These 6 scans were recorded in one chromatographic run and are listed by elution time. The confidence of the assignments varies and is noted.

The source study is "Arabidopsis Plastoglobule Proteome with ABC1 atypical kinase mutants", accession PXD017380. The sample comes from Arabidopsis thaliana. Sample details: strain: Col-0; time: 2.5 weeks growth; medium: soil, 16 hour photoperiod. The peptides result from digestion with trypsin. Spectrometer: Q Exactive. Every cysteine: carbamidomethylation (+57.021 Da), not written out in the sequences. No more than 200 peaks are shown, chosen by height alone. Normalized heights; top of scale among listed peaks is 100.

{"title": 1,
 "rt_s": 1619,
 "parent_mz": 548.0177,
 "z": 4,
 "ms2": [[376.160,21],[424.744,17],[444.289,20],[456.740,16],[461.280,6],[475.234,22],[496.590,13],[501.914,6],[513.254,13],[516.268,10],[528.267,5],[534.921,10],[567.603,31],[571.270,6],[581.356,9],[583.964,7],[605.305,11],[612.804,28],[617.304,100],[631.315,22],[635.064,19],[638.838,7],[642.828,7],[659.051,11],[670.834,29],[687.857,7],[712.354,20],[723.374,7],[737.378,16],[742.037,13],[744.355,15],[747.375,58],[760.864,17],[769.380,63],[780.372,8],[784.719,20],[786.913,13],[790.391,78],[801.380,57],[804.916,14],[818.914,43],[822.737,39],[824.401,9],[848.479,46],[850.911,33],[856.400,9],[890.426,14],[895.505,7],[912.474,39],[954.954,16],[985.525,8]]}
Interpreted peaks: {"801.38": "y(14)^2+", "850.91": "y(15)^2+", "567.60": "y(15)^3+", "376.16": "b(3)", "444.29": "y(4)", "744.36": "y(13)^2+", "890.43": "b(8)", "605.31": "y(16)^3+", "581.36": "y(5)"}
First choice: DLM(+15.99)IVNMGPHHPSM(+31.99)HGVLR
Confidence: outside chance, 30%
Not ruled out: DLM(+15.99)IVNM(+31.99)GPHHPSMHGVLR (outside chance, 10%)
Too few site-determining ions to place the modification firmly.

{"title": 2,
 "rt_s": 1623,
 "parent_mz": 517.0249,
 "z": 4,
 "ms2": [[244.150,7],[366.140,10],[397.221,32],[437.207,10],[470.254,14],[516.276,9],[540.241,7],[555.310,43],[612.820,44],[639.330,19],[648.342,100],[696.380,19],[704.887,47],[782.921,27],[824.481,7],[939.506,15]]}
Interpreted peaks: {"648.34": "y(12)^2+", "704.89": "y(13)^2+", "612.82": "y(11)^2+", "555.31": "y(10)^2+", "397.22": "y(3)", "782.92": "y(15)^2+", "639.33": "y(12)-H2O^2+", "696.38": "y(6)", "939.51": "y(8)", "470.25": "y(8)^2+", "540.24": "b(6)-H2O", "824.48": "y(7)"}
First choice: EGQSVGVIADGIDKNGKPH(+15.99)K
Confidence: outside chance, 25%
Not ruled out: EGQSVGVIADGIDKNGKP(+15.99)HK (outside chance, 15%)
Too few site-determining ions to place the modification firmly.

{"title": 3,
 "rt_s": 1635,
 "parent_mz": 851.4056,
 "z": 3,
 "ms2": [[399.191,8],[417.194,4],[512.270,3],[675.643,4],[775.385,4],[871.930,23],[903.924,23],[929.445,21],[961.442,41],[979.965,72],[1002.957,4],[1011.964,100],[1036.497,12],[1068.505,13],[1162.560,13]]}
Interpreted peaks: {"1011.96": "y(19)^2+", "979.97": "y(19)-CH4SO^2+", "961.44": "y(18)^2+", "903.92": "y(17)^2+", "871.93": "y(17)-CH4SO^2+", "929.45": "y(18)-CH4SO^2+", "1068.51": "y(20)^2+", "1162.56": "y(22)^2+", "399.19": "b(4)-H2O", "775.39": "y(7)", "1002.96": "y(19)-H2O^2+", "417.19": "b(4)", "512.27": "b(5)-H2O"}
First choice: LDSTITN(+0.98)GSNNTTGPM(+15.99)RPIESSSR
Confidence: favoured, 75%
Not ruled out: LDSTITN(+0.98)GSNNTTGP(+15.99)MRPIESSSR (outside chance, 10%)
Too few site-determining ions to place the modification firmly.

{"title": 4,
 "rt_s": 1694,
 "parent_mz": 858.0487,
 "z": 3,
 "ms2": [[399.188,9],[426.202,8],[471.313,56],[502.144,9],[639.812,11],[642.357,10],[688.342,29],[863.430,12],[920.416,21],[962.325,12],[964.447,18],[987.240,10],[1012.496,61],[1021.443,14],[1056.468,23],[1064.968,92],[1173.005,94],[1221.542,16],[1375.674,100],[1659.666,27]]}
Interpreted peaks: {"1375.67": "y(13)", "1173.01": "y(22)^2+", "1064.97": "y(20)^2+", "688.34": "y(13)^2+", "920.42": "y(17)^2+", "1021.44": "y(19)^2+", "639.81": "y(12)^2+", "642.36": "y(7)", "426.20": "b(4)-H2O"}
First choice: INSESDSDSDFPHENQQGNPGLGK
Confidence: probable, 90%
Not ruled out: none

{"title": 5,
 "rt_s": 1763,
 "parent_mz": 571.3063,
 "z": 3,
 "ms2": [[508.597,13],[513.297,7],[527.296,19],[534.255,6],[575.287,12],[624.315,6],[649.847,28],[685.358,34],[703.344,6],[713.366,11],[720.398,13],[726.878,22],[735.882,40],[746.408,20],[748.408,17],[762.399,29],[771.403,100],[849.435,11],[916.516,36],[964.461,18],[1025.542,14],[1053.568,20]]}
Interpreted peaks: {"771.40": "y(17)^2+", "735.88": "y(16)^2+", "916.52": "y(10)", "685.36": "y(15)^2+", "762.40": "y(17)-H2O^2+", "649.85": "y(14)^2+", "726.88": "y(16)-H2O^2+", "1053.57": "y(11)", "746.41": "y(8)", "527.30": "y(11)^2+"}
First choice: GIATASSAHGLGTAALS(+27.99)AK
Confidence: outside chance, 25%
Not ruled out: GIATASSAHGLGT(+27.99)AALSAK (outside chance, 15%)
Too few site-determining ions to place the modification firmly.

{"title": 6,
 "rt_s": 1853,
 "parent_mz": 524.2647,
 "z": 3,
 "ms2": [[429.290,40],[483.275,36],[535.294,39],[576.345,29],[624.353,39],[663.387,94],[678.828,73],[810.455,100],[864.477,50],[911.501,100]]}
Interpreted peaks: {"810.46": "y(7)", "911.50": "y(8)", "663.39": "y(6)", "678.83": "y(13)^2+", "429.29": "y(4)", "576.35": "y(5)"}
First choice: TIDGGSETFSFKPGK
Confidence: probable, 90%
Not ruled out: none